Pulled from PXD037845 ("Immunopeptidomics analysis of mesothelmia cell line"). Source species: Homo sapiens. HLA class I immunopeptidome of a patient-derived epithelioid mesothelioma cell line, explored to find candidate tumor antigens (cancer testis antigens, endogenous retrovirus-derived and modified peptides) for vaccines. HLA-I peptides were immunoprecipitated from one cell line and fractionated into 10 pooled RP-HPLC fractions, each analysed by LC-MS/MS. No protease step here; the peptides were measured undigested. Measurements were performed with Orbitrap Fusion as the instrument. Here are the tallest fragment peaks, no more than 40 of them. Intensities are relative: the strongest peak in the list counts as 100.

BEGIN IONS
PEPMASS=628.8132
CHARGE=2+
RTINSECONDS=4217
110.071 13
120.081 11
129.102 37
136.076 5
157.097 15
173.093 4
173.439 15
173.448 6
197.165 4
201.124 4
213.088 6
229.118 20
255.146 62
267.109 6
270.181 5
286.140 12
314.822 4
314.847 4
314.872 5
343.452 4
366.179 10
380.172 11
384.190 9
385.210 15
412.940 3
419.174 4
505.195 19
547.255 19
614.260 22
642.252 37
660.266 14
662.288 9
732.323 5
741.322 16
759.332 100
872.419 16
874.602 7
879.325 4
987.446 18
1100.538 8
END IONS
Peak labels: 255.146 [y(2) +HV] | 384.190 [y(3) +E] | 547.255 [y(4) +Y] | 662.288 [y(5) +D] | 759.332 [y(6) +P] | 380.172 [y(6) 2+] | 872.419 [y(7) +L] | 987.446 [y(8) +D] | 1100.538 [y(9) +I] | 157.097 [b(2) +GV] | 270.181 [b(3) +I] | 385.210 [b(4) +D] | 366.179 [y(3)-H2O] | 741.322 [y(6)-H2O] | 129.102 [a(2)] | 201.124 [internal-ID-CO] | 213.088 [internal-PD] | 229.118 [internal-ID] | 267.109 [internal-EH] | 505.195 [internal-PDYE] | 642.252 [internal-PDYEH] | 110.071 [imm. H] | 136.076 [imm. Y]
Likeliest peptide: GVIDLPDYEHV [99%]
Monoisotopic mass: 1255.6085 Da | Mass error: +2.7 ppm | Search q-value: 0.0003 | Residues the ladder does not order: G1-V2, H10-V11